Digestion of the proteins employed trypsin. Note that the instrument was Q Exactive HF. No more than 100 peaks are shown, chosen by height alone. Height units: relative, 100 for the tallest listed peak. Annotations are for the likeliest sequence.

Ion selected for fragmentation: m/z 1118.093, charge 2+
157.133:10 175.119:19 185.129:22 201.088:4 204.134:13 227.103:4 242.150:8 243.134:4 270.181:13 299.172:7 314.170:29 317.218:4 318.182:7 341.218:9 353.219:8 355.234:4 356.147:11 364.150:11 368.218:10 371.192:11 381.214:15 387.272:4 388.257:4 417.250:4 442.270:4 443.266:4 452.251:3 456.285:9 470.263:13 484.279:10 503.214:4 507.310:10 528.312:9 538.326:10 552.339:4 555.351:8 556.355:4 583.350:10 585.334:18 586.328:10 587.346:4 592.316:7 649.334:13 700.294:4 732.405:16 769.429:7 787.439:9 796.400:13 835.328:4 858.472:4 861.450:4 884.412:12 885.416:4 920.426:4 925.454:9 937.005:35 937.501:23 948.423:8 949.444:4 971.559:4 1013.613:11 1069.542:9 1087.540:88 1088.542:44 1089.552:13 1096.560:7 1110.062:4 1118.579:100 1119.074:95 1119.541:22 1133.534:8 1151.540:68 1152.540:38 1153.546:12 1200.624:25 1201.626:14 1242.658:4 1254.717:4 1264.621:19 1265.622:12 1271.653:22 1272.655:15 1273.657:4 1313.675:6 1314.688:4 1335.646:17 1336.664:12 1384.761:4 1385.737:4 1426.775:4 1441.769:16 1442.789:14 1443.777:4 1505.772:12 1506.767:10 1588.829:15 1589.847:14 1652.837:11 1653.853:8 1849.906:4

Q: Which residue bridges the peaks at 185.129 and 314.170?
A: A gap of 129.041 fits glutamate (E), residue mass 129.043.

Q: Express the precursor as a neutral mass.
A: It is 2234.171 Da, since (m/z − 1.00728) × 2 gives that value.

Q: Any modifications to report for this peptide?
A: Yes, it carries oxidation on M18.

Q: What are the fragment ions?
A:
y2 204.134
y3 317.218
y4 388.257
y6 592.316
y7 649.334
y8 796.400
y9 925.454
y11 1151.540
y12 1264.621
y13 1335.646
y15 1505.772
y16 1652.837
b2 185.129
b3 314.170
b5 484.279
b6 583.350
b8 787.439
b10 971.559
y6-CH4SO 528.312
y7-CH4SO 585.334
y8-CH4SO 732.405
y9-CH4SO 861.450
y11-CH4SO 1087.540
y11-H2O 1133.534
y12-CH4SO 1200.624
y15-CH4SO 1441.769
y16-CH4SO 1588.829
b8-H2O 769.429
a2 157.133
a5 456.285
a6 555.351
GLA internal 242.150
LGV internal 270.181
FGL internal 318.182
GLAL internal 355.234
PEE internal 356.147
AELG internal 371.192
LGVF internal 417.250
PEEF internal 503.214
a6 isotope 556.355
y11-CH4SO isotope 1088.542
y11-CH4SO 2nd isotope 1089.552
y11 isotope 1152.540
y11 2nd isotope 1153.546
y12-CH4SO isotope 1201.626
y12 isotope 1265.622
y15 isotope 1506.767
y16 isotope 1653.853

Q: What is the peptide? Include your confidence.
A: LAELGVFGLALPEEFGGM[Oxidation]ALGK (0.98)

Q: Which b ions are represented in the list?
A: b2, b3, b5, b6, b8 and b10.